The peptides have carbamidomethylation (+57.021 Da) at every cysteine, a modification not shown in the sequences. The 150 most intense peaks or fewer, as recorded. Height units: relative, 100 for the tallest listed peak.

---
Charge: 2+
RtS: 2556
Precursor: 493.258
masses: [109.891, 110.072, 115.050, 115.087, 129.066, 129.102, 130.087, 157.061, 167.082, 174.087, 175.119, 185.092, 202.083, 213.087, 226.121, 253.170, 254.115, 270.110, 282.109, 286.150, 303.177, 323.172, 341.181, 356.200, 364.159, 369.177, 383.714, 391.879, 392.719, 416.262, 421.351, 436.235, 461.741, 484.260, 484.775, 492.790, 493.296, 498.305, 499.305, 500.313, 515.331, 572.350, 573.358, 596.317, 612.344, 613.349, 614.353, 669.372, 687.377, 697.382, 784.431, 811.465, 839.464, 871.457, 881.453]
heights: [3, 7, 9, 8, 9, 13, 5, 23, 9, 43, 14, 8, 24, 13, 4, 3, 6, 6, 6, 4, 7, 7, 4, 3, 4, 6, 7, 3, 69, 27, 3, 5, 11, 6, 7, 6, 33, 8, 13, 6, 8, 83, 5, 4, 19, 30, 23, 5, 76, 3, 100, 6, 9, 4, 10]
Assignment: NSPN[Deamidated]GVIQR
How sure: 99%
Molecular formula: C40H68N14O15; Bond coverage: 8 of 8; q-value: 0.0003; From protein: Small ribosomal subunit protein bS1m (MRP51, Q02950); Protein's organism: Saccharomyces cerevisiae; Precursor neutral mass: 984.501 Da; Stretches of unproven order: none
Fragment matches: 167.082 is int. SP-18 | 174.087 is a2 | 175.119 is y1 | 185.092 is int. SP | 202.083 is b2 | 213.087 is int. PN[Deamidated] | 270.110 is int. PN[Deamidated]G | 282.109 is b3-17 | 286.150 is y2-17 | 303.177 is y2 | 369.177 is int. PN[Deamidated]GV | 392.719 is y7(2+) | 416.262 is y3 | 436.235 is y8(2+) | 498.305 is y4-17 | 515.331 is y4 | 572.350 is y5 | 573.358 is y5 isotope | 687.377 is y6 | 784.431 is y7 | 871.457 is y8

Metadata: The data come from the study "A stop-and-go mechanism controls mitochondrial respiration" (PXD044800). The specimen is from Saccharomyces cerevisiae. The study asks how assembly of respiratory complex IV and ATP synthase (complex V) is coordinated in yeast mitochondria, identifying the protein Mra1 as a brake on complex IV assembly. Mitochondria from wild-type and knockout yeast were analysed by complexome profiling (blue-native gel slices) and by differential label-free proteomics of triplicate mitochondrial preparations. The sample: material: mitochondria. Digestion enzyme: trypsin. The peptides were measured on Orbitrap Exploris 480.